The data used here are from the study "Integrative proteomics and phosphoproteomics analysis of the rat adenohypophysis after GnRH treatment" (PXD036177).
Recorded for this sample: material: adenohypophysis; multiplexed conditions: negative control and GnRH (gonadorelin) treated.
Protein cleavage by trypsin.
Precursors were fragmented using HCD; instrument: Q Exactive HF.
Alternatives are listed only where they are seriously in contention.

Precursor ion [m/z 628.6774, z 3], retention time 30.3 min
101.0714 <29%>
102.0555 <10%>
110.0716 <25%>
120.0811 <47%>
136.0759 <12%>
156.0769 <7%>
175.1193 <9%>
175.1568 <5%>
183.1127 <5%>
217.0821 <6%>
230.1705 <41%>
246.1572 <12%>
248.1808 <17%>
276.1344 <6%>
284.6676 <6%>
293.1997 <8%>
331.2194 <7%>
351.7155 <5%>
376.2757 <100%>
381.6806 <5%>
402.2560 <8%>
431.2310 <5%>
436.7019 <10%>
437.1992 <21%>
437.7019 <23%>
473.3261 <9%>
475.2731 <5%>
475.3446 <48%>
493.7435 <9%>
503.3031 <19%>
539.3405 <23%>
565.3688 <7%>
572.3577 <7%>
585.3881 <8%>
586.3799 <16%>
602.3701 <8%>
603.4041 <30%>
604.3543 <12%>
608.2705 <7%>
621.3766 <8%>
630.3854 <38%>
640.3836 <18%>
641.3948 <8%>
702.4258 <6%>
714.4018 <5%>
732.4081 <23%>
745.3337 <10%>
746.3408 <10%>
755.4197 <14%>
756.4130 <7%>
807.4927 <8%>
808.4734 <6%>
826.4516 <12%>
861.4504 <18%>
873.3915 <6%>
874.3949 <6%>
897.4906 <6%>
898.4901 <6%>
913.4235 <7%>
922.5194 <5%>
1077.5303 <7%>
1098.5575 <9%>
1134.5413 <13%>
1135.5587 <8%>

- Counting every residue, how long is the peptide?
  13 residues long.

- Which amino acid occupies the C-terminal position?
  Lysine, i.e. K.

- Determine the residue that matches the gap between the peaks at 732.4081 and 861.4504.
  The spacing of 129.0423 matches glutamate (E), whose residue mass is 129.0426.

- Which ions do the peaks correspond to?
  y1 = 376.2757 | y2 = 475.3446 | y3 = 603.4041 | y5 = 807.4927 | y6 = 922.5194 | b1 = 331.2194 | b2 = 402.2560 | b3 = 503.3031 | b4 = 604.3543 | b5 = 732.4081 | b6 = 861.4504 | b8 = 1077.5303 | b9 = 1134.5413 | y3-NH3 = 586.3799 | b5-H2O = 714.4018 | internal TD = 217.0821 | internal FQ = 276.1344 | imm. Q = 101.0714 | imm. E = 102.0555 | imm. F = 120.0811 | intact tag = 230.1705

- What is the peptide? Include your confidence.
  [TMT6plex]-TATTQETDGFQVK[TMT6plex] (prob. 99%)

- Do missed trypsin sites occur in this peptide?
  Missed cleavages: none.

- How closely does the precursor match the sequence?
  The mass error is +3.3 ppm, as the calculated m/z is 628.6753.

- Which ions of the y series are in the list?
  y1, y2, y3, y5 and y6.

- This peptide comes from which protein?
  SWI/SNF related, matrix associated, actin dependent regulator of chromatin, subfamily d, member 1 (Smarcd1, D3ZBS9), residues 336 to 348.